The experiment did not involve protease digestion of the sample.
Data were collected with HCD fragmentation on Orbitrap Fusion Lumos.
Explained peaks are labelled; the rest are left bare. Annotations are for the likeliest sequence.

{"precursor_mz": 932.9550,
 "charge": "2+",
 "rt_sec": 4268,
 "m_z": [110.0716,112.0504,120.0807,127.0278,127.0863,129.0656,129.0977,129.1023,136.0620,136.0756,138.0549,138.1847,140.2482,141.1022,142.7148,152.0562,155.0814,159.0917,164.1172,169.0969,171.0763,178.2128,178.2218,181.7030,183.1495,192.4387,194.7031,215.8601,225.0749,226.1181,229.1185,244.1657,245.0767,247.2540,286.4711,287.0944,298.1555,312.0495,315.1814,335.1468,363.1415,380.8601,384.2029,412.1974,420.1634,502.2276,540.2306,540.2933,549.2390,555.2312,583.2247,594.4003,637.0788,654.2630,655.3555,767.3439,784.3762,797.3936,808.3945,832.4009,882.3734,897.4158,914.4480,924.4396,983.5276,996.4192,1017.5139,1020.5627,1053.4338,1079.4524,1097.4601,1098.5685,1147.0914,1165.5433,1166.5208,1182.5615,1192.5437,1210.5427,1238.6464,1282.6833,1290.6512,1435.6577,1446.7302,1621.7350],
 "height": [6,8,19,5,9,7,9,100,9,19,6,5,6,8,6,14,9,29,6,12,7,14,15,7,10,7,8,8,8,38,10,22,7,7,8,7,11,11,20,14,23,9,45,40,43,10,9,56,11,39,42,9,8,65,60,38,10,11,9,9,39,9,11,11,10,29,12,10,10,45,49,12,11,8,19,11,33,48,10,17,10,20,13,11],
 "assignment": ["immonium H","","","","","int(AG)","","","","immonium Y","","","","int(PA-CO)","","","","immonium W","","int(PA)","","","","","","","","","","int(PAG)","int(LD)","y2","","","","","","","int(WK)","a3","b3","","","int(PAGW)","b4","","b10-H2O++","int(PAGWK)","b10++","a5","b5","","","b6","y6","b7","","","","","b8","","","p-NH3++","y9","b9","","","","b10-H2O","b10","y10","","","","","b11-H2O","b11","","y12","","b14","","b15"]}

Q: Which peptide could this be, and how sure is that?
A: [Gln->pyro-Glu]-QNHGYALDNTLPAGWKP
Assignment confidence: near certain, 99%

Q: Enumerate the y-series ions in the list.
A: y2, y6, y9, y10 and y12.

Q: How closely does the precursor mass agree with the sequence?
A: Theoretical m/z = 932.9525, thus error = +2.7 ppm.

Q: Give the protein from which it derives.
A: Carbamoyl-phosphate synthase [ammonia], mitochondrial (CPS1, P31327), residues 335 to 351.